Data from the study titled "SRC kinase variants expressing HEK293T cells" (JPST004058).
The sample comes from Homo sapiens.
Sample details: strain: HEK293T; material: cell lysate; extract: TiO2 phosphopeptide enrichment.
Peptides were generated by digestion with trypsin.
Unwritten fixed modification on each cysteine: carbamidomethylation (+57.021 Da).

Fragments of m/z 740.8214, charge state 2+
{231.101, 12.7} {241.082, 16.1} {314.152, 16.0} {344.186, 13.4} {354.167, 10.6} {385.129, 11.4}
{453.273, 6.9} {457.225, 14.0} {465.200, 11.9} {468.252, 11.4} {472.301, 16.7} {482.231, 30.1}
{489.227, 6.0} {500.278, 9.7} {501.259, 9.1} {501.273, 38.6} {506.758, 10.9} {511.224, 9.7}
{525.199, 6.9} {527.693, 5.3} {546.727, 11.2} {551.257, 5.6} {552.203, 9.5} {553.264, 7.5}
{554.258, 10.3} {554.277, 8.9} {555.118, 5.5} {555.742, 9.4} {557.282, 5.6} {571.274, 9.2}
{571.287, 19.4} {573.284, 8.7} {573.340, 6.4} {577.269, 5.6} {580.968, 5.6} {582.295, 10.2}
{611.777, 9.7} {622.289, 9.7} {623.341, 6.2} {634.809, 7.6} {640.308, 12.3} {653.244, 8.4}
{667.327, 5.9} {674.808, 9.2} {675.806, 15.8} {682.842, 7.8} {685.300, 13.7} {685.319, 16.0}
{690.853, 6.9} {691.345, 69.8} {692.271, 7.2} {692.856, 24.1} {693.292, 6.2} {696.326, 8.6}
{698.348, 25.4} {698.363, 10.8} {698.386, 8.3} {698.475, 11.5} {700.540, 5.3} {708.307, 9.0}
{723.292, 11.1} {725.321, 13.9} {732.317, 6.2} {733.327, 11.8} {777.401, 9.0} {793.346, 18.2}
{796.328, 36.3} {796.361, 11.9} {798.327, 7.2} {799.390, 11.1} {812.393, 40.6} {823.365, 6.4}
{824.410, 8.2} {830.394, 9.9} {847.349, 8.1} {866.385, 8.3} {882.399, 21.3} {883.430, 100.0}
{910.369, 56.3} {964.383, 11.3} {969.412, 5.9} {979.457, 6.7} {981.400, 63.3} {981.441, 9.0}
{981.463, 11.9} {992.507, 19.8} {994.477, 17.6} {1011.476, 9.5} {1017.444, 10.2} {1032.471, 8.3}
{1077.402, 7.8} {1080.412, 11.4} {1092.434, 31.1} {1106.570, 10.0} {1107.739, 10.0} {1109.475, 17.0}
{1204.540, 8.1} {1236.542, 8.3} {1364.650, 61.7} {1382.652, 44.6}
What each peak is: 501.273 y5, 796.328 y8 +GS(ph)A, 910.369 y9 +N, 981.400 y10 +A, 1109.475 y11 +Q, 611.777 y12^2+ +L, 571.274 b5, 685.319 b6 +N, 698.348 y8-98, 812.393 y9-98, 883.430 y10-98, 964.383 y10-17, 1011.476 y11-98, 1092.434 y11-17, 546.727 y11-17^2+, 1204.540 y12-18, 241.082 b2-18, 354.167 b3-18, 482.231 b4-18, 553.264 b5-18, 725.321 b7-17, 882.399 b9-98, 979.457 b10-98, 1236.542 b13-98, 231.101 a2, 344.186 a3, 732.317 precursor-17^2+
Plausible peptides:
1. EELQANGS(ph)APAADK (99%)
Precursor mass error: +2.7 ppm
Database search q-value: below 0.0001
Protein match: Myristoylated alanine-rich C-kinase substrate (MARCKS, P29966)
Location: 56-69
Neutral mass: 1479.628 Da